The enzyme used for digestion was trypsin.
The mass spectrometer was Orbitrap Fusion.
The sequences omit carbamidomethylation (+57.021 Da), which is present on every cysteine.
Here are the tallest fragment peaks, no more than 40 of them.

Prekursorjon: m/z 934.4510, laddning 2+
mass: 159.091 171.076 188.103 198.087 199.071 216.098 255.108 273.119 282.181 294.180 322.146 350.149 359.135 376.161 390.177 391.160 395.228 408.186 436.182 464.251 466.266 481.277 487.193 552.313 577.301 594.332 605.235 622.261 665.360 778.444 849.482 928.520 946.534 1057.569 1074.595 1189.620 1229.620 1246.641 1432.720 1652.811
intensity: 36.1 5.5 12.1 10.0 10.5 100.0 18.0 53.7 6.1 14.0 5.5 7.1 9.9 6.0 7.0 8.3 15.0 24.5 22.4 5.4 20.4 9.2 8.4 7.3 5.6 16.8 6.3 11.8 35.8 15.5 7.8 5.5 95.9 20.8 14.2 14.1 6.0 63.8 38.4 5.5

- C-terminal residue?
  That is lysine (K).

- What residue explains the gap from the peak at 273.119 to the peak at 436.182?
  It works out to 163.063, which fits tyrosine (Y) (residue mass 163.063).

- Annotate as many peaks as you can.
  216.098 = b2; 946.534 = y9; 1246.641 = y12; 273.119 = b3; 1432.720 = y13; 159.091 = imm(W); 665.360 = y6; 408.186 = a4; 436.182 = b4; 1057.569 = y10-NH3; 466.266 = y4; 255.108 = b3-H2O; 778.444 = y7; 395.228 = y3; 1074.595 = y10; 1189.620 = y11; 294.180 = y2; 188.103 = a2; 622.261 = b5; 199.071 = b2-NH3; 198.087 = b2-H2O; 359.135 = WGD internal; 481.277 = PALAQ internal; 487.193 = WGDQ internal; 849.482 = y8; 552.313 = PALAQA internal; 350.149 = YW internal; 605.235 = b5-NH3; 282.181 = PAL internal; 1229.620 = y12-NH3; 577.301 = y5-NH3; 1652.811 = y15; 928.520 = y9-H2O

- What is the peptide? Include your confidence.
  {"NTGYWGDQPALAQATFK": "99%"}